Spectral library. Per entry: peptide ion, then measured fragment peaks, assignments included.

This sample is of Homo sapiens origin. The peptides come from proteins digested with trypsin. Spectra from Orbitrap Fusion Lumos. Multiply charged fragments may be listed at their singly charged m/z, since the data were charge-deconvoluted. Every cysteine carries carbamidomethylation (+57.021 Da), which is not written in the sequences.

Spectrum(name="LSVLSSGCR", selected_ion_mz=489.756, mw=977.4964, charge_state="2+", peaks=[(110.071,1),(129.102,1),(136.076,7),(137.104,1),(137.116,3),(155.118,1),(155.127,4),(159.113,8,"internal-SV-CO"),(173.129,10,"a2"),(175.119,2,"y1"),(183.113,4,"b2-H2O"),(185.128,1),(185.165,7,"internal-VL-CO"),(187.108,6,"internal-SV"),(187.144,1),(189.087,4),(199.181,2),(201.123,19,"b2"),(213.160,5,"internal-VL"),(215.139,1),(216.113,1),(217.082,11),(227.103,2),(229.118,3),(235.144,2),(268.211,4),(272.197,1,"a3"),(278.114,1),(282.181,36,"b3-H2O"),(298.140,2),(300.192,12,"b3"),(316.150,12),(340.163,2,"y6++"),(363.210,1),(369.214,1),(385.281,3,"a4"),(387.224,1,"internal-SVLS"),(392.171,7,"y3"),(405.177,5),(413.276,2,"b4"),(416.226,3),(418.996,3),(419.996,6),(451.221,1),(479.204,20,"y4"),(537.279,3),(548.225,2,"y5-H2O"),(549.211,1,"y5-NH3"),(566.236,100,"y5"),(620.818,2),(621.299,3),(661.309,2,"y6-H2O"),(662.406,3),(666.323,1),(679.320,89,"y6"),(734.382,5),(753.390,2),(760.378,3,"y7-H2O"),(763.374,11),(778.388,44,"y7"),(784.361,2),(791.445,4),(847.409,4,"y8-H2O"),(865.419,37,"y8"),(870.487,2),(875.401,5),(878.402,10),(888.501,60),(897.445,2),(1051.566,15),(1126.557,3),(1150.625,4),(1222.615,1),(1261.664,3),(1279.677,5),(1348.695,1),(1366.708,24)])
ID confidence: very strong, 99%